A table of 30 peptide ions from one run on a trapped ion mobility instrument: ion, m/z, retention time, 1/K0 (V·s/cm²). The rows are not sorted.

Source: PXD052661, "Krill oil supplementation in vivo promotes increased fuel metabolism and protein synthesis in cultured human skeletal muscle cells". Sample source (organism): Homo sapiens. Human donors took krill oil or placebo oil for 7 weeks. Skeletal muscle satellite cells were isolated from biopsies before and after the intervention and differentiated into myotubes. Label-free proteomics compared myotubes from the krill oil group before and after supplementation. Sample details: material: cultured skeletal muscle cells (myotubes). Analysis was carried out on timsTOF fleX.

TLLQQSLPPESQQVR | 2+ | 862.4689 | 25.6 min | 0.985
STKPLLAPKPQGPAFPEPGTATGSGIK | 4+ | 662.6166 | 25.0 min | 0.915
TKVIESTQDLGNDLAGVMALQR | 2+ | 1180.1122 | 39.5 min | 1.155
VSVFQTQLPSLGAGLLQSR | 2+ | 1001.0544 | 50.2 min | 1.094
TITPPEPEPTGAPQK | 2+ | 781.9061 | 18.1 min | 0.933
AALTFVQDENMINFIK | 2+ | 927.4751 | 48.6 min | 1.029
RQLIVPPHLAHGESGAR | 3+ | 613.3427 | 13.8 min | 0.861
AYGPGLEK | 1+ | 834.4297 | 11.0 min | 1.204
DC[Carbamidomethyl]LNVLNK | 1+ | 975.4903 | 19.5 min | 1.272
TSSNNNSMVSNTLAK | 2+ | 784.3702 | 14.2 min | 0.942
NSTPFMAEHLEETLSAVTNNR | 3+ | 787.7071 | 41.5 min | 0.941
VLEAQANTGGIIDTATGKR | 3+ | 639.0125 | 22.7 min | 0.856
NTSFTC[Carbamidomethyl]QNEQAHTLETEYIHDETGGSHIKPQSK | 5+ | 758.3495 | 20.8 min | 0.885
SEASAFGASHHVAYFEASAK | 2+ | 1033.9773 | 19.0 min | 1.135
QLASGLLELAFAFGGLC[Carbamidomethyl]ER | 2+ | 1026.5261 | 62.8 min | 1.072
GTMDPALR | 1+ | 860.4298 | 13.0 min | 1.205
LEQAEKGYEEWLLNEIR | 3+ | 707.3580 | 40.3 min | 0.876
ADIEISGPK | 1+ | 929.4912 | 16.0 min | 1.274
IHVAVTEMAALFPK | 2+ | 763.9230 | 38.7 min | 1.030
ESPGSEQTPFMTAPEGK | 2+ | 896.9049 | 22.5 min | 0.975
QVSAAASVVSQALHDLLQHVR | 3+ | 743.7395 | 55.7 min | 0.919
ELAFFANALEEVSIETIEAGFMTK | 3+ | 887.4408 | 65.4 min | 1.010
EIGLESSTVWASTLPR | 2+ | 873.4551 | 40.3 min | 1.072
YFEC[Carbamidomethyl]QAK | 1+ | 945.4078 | 9.0 min | 1.270
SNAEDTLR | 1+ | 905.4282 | 7.9 min | 1.229
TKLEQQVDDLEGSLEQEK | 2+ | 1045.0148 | 29.3 min | 1.083
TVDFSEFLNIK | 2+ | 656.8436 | 46.8 min | 0.889
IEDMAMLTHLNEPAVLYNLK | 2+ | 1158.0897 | 45.5 min | 1.168
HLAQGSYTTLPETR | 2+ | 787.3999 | 15.9 min | 0.978
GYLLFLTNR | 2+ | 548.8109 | 38.5 min | 0.859